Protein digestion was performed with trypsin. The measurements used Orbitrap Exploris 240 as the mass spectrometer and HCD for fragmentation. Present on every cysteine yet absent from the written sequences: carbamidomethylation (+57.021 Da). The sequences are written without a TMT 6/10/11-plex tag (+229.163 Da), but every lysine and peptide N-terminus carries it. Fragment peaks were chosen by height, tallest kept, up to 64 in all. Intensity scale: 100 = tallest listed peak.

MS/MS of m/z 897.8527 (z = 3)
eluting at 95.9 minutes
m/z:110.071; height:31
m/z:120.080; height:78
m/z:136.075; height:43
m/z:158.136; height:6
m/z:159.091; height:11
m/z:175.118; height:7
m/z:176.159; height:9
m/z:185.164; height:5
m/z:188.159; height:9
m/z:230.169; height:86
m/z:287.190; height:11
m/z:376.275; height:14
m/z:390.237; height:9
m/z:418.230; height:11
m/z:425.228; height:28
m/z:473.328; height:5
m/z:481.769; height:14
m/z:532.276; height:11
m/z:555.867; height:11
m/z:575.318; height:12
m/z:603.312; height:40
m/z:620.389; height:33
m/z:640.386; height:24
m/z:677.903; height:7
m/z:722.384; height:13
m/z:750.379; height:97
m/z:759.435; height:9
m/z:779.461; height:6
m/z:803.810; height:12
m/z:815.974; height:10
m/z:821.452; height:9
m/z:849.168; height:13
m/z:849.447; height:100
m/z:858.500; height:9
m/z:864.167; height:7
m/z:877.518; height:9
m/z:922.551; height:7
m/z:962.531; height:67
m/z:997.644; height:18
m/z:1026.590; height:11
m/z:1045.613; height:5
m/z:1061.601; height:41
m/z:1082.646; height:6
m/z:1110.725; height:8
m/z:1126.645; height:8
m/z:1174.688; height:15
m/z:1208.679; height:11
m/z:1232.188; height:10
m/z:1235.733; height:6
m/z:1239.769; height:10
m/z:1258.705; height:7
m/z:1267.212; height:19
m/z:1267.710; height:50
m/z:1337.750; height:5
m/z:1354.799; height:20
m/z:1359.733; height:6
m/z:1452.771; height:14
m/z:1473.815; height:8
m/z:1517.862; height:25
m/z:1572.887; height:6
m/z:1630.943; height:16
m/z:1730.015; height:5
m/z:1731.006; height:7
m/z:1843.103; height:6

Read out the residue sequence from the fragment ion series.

Charge 3+ and m/z 897.8527 put the neutral mass of the precursor at 2690.536 Da.

y series | from C-terminus | start H2O + H+ (19.018):
y? 640.386: +621.368 = an unassigned stretch
y? 997.644: +357.258 = K(+229.16)
y? 1110.725: +113.081 = L/I
y? 1239.769: +129.044 = E
y? 1354.799: +115.030 = D
y? 1517.862: +163.063 = Y
y? 1630.943: +113.081 = L/I
y? 1730.015: +99.072 = V
y? 1843.103: +113.088 = L/I
Whole peptide (MH+) minus the last y ion: 848.44 = an unassigned stretch

Reading from the N-terminal end, the b series starts at a proton (1.007):
b1 287.190: +286.183 = G with the terminal +229.16
b2 418.230: +131.040 = M
b? 532.276: +114.046 = possibly N, or G + G
b? 603.312: +71.036 = A
b? 750.379: +147.067 = F
b? 849.447: +99.068 = V
b? 962.531: +113.084 = L/I
b? 1061.601: +99.070 = V
b? 1174.688: +113.087 = L/I
b? 1337.750: +163.062 = Y
b? 1452.771: +115.021 = D

Result: GM{114.046}AFVLVLYDELK{621.368}, incomplete where a mass is shown. Leu and Ile weigh the same, so both are written L.

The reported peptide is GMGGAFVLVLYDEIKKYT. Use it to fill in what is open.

114.046: GG, 114.043 by calculation
621.368: K(+229.16)YT, 621.369 by calculation
Total: 2690.533 Da calculated, 2690.536 Da from the precursor.

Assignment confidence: secure, 99%
Fragment ions:
b7: 849.447
b6: 750.379
tag ion: 230.169
imm(F): 120.080
b8: 962.531
imm(Y): 136.075
b9: 1061.601
b5: 603.312
y6^2: 620.389
y8: 1517.862
y3: 640.386
y7: 1354.799
y4: 997.644
y9: 1630.943
b10: 1174.688
b12: 1452.771
a6: 722.384
a5: 575.318
y5^2: 555.867
b4: 532.276
b1: 287.190
b2: 418.230
b15^2: 1026.590
y9^2: 815.974
y6: 1239.769
a7: 821.452
a2: 390.237
y8^2: 759.435
y5: 1110.725
y10 M+1: 1731.006
y7^2: 677.903
y11: 1843.103
y10: 1730.015
b11: 1337.750